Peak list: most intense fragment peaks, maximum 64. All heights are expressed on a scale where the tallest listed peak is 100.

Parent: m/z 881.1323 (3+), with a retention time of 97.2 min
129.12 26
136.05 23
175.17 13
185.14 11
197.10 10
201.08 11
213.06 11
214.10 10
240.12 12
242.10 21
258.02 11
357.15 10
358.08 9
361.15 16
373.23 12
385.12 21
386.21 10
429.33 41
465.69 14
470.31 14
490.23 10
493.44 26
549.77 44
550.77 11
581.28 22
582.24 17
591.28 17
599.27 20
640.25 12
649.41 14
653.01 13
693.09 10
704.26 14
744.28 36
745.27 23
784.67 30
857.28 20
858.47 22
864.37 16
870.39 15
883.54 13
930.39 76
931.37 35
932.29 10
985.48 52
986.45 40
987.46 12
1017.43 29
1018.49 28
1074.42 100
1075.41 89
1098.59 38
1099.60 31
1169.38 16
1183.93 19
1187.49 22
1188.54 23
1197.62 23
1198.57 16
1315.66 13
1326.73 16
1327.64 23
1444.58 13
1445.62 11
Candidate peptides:
- RIDPVYIQIVEQLGSPELTEGER 99%
Mods: none | Formula: C116H189N31O39 | Theoretical neutral mass: 2640.3759 Da | Precursor mass error: -0.3 ppm | Intensity explained: 66% | Backbone bonds with an ion: 17 of 22 | Protein match: acetyl-CoA carboxylase (LOC108715603, A0A1L8HZX3) | Location: 2218-2240 | Organism: Xenopus laevis | Order taken from the database: R1-D3, P4-V5, P16-E17, G21-E22
Assigned peaks:
129.12 26 a1
136.05 23 imm. Y
175.17 13 y1
185.14 11 ?
197.10 10 ?
201.08 11 ?
213.06 11 ?
214.10 10 ?
240.12 12 ?
242.10 21 a2
258.02 11 ?
357.15 10 a3
358.08 9 ?
361.15 16 y3
373.23 12 ?
385.12 21 b3
386.21 10 ?
429.33 41 b7^2
465.69 14 y8^2
470.31 14 ?
490.23 10 y4
493.44 26 b8^2
549.77 44 b9^2
550.77 11 ?
581.28 22 b5
582.24 17 ?
591.28 17 y5
599.27 20 b10^2
640.25 12 ?
649.41 14 y12-18^2
653.01 13 ?
693.09 10 ?
704.26 14 y6
744.28 36 b6
745.27 23 ?
784.67 30 b13^2
857.28 20 b7
858.47 22 ?
864.37 16 ?
870.39 15 ?
883.54 13 ?
930.39 76 y8
931.37 35 y8+i
932.29 10 ?
985.48 52 b8
986.45 40 b8+i
987.46 12 ?
1017.43 29 y9
1018.49 28 ?
1074.42 100 y10
1075.41 89 ?
1098.59 38 b9
1099.60 31 b9+i
1169.38 16 ?
1183.93 19 ?
1187.49 22 y11
1188.54 23 ?
1197.62 23 b10
1198.57 16 b10+i
1315.66 13 y12
1326.73 16 b11
1327.64 23 ?
1444.58 13 y13
1445.62 11 y13+i

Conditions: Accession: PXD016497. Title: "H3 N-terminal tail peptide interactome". The sample under study is from Xenopus laevis. Conditions of this sample: material: egg extract; extract: biotinylated H3.3 N-terminal tail peptide pull-down, streptavidin beads. The protease used was trypsin. Acquired on Orbitrap Fusion with HCD. MS2 resolution: low (0.5 m/z tolerance).